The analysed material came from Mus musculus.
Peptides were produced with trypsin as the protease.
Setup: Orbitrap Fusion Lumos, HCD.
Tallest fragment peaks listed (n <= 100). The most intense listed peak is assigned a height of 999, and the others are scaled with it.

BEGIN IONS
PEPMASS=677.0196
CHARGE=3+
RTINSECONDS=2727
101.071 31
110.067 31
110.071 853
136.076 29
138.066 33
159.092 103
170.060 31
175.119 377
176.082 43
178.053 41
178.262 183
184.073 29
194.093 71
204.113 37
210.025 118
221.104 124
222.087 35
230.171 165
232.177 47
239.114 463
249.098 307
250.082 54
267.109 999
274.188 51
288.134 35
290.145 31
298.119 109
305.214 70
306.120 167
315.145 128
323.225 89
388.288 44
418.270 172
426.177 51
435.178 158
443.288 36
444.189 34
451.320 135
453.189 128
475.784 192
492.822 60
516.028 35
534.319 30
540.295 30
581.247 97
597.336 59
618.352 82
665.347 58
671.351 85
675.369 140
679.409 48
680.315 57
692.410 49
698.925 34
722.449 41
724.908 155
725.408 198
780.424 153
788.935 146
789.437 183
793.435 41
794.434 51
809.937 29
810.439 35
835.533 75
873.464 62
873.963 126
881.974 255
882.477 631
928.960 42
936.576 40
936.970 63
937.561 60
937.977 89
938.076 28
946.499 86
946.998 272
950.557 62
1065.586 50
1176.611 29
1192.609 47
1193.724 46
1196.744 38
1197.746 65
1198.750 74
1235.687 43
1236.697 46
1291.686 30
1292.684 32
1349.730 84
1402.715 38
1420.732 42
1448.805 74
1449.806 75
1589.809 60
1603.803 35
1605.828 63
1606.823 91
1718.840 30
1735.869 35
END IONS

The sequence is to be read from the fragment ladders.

The neutral mass is 2028.037 Da for the 3+ precursor at m/z 677.0196.

Here is the y series, read from the C-terminus and starting from water plus a proton (19.018):
y1 175.119: +156.101 = R
y2 290.145: +115.026 = D
y3 722.449: +432.304 = K(+304.21)
y4 835.533: +113.084 = L/I
y5 950.557: +115.024 = D
y6 1065.586: +115.029 = D
y8 1235.687: +170.101 = maybe A + V, or G + L/I; order not shown
y9 1349.730: +114.043 = N
y10 1448.805: +99.075 = V
Whole peptide (MH+) minus the last y ion: 580.24 = a gap of unknown composition

b series, read from the N-terminus, starting from a proton (1.007):
b2 267.109: +266.102 = maybe E + H; order not shown
b3 453.189: +186.080 = W
b4 581.247: +128.058 = Q
b5 680.315: +99.068 = V

Combined: <266.102>WQVN<170.101>DDLK[TMTpro]DR. These steps give only the mass of each gap. Any L could be I.

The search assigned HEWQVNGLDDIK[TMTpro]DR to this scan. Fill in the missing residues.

266.102: HE, 266.102 by calculation
170.101: GL, 170.106 by calculation
Peptide mass: 2028.035 Da (calculated).

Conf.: high
What each peak is: 175.119 y1 +R; 290.145 y2 +D; 722.449 y3 +K[TMTpro]; 835.533 y4 +I; 418.270 y4^2; 950.557 y5 +D; 475.784 y5^2; 1065.586 y6 +D; 1235.687 y8 +GL; 618.352 y8^2; 1349.730 y9 +N; 675.369 y9^2; 1448.805 y10 +V; 724.908 y10^2; 788.935 y11^2 +Q; 881.974 y12^2 +W; 946.499 y13^2 +E; 267.109 b2 +HE; 453.189 b3 +W; 581.247 b4 +Q; 680.315 b5 +V; 780.424 y11-NH3^2; 873.464 y12-NH3^2; 937.977 y13-NH3^2; 249.098 b2-H2O; 435.178 b3-H2O; 239.114 a2; 315.145 int(WQ); 426.177 int(EWQ-H2O); 444.189 int(EWQ); 101.071 Q immonium; 110.071 H immonium; 159.092 W immonium; 305.214 tag ion; 725.408 y10^2 13C; 789.437 y11^2 13C; 873.963 y12-NH3^2 13C; 1236.697 y8 13C; 1449.806 y10 13C